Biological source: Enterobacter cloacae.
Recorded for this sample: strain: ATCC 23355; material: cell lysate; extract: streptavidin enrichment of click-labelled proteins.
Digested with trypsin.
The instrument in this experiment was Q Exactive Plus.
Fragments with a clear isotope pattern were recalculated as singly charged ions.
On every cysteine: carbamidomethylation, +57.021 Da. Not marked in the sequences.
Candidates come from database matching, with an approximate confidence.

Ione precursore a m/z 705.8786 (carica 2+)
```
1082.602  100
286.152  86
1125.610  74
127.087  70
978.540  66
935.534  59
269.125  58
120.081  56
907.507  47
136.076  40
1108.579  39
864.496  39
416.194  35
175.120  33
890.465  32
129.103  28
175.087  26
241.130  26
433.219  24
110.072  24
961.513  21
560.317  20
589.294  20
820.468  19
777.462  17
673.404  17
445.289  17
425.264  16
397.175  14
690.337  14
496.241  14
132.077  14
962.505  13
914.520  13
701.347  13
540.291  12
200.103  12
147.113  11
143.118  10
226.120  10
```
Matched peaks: nothing assigned
Best match: no reliable match
Neutral mass: 1409.743 Da